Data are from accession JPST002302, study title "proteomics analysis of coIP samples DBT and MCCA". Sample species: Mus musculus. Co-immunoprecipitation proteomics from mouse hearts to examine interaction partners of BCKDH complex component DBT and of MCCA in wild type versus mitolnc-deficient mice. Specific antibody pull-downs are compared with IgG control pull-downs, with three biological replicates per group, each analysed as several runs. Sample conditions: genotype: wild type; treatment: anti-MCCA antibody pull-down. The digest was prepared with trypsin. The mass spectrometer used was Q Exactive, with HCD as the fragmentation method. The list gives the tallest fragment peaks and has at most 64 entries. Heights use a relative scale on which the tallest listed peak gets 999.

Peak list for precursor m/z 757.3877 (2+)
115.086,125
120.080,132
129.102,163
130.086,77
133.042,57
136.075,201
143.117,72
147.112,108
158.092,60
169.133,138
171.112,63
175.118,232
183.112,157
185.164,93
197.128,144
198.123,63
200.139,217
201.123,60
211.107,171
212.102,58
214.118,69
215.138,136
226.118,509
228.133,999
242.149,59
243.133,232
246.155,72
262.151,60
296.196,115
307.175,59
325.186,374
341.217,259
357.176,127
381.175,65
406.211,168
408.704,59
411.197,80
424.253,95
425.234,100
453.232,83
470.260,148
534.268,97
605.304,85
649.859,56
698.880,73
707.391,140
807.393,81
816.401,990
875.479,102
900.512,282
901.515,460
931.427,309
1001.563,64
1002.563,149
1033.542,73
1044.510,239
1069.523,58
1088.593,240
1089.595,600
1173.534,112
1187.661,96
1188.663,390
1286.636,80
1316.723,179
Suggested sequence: LNLEIDPNAQC[Carbamidomethyl]VK
Match confidence: 0.99
Modified residues: carbamidomethylation on C11
Elemental formula: C64H108N18O22S
Calculated monoisotopic mass: 1512.7606 Da
Explained intensity: 40%
Precursor neutral mass: 1512.761 Da
Fragment annotation:
115.086,125 (n/a)
120.080,132 (n/a)
129.102,163 (y1-H2O)
130.086,77 (y1-NH3)
133.042,57 (imm C(cam))
136.075,201 (n/a)
143.117,72 (n/a)
147.112,108 (y1)
158.092,60 (n/a)
169.133,138 (n/a)
171.112,63 (n/a)
175.118,232 (n/a)
183.112,157 (n/a)
185.164,93 (n/a)
197.128,144 (n/a)
198.123,63 (n/a)
200.139,217 (a2)
201.123,60 (n/a)
211.107,171 (b2-NH3)
212.102,58 (n/a)
214.118,69 (n/a)
215.138,136 (n/a)
226.118,509 (n/a)
228.133,999 (b2)
242.149,59 (n/a)
243.133,232 (n/a)
246.155,72 (n/a)
262.151,60 (n/a)
296.196,115 (n/a)
307.175,59 (n/a)
325.186,374 (n/a)
341.217,259 (b3)
357.176,127 (int(NLE))
381.175,65 (n/a)
406.211,168 (y3)
408.704,59 (y7^2)
411.197,80 (int(PNAQ))
424.253,95 (n/a)
425.234,100 (n/a)
453.232,83 (b4-NH3)
470.260,148 (b4)
534.268,97 (y4)
605.304,85 (y5)
649.859,56 (n/a)
698.880,73 (n/a)
707.391,140 (n/a)
807.393,81 (n/a)
816.401,990 (y7)
875.479,102 (n/a)
900.512,282 (n/a)
901.515,460 (n/a)
931.427,309 (y8)
1001.563,64 (n/a)
1002.563,149 (n/a)
1033.542,73 (n/a)
1044.510,239 (y9)
1069.523,58 (n/a)
1088.593,240 (n/a)
1089.595,600 (n/a)
1173.534,112 (n/a)
1187.661,96 (n/a)
1188.663,390 (n/a)
1286.636,80 (y11)
1316.723,179 (n/a)